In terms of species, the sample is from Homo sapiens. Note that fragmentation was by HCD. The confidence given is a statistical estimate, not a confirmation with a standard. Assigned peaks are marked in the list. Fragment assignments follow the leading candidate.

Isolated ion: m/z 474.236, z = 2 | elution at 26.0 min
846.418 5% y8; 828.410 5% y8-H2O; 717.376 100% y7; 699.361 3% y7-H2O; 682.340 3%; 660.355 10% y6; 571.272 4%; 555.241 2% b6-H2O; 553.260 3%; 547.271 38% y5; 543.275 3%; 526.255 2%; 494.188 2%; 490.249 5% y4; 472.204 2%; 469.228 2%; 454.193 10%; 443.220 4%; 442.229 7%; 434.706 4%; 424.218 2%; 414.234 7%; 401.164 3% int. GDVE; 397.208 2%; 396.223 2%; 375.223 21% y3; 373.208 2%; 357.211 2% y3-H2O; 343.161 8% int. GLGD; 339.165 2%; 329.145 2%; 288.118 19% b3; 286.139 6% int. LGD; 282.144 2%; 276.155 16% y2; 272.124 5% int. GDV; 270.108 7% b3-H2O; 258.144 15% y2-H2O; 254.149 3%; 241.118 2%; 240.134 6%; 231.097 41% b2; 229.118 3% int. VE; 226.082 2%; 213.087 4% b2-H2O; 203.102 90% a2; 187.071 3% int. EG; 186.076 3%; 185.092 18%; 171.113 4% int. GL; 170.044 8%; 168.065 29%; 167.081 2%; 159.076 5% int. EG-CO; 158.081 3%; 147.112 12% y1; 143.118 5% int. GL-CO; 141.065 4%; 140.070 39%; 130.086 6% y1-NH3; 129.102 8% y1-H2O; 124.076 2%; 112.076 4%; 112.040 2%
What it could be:
1. TEGLGDVEK, 99%
Explained intensity: 70%